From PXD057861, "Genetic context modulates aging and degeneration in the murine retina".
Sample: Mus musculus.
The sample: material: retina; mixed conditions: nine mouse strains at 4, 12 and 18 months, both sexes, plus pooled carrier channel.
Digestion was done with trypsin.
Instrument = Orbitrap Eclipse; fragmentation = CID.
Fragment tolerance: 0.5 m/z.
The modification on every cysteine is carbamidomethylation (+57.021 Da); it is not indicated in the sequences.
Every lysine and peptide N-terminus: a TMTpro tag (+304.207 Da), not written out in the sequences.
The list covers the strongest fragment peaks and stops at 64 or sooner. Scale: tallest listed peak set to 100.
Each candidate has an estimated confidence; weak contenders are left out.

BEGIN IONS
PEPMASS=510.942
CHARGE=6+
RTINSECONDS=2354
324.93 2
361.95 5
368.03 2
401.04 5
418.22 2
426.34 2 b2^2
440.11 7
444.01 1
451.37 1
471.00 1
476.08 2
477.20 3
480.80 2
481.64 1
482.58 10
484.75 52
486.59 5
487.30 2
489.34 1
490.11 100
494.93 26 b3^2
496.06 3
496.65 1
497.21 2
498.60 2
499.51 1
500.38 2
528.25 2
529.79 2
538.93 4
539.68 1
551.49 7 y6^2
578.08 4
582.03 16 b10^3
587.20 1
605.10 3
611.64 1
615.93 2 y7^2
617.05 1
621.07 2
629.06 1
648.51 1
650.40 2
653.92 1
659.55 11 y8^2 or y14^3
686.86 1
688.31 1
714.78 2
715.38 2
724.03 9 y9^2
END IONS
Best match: NKHPDEDAVESEEHEVKR
P(correct): 98%
Formula: C112[13C]21H213N31[15N]6O44
Theoretical neutral mass: 3059.6094 Da
Explained intensity: 23%
Bonds covered: 6 of 17
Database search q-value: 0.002
Neutral mass: 3059.608 Da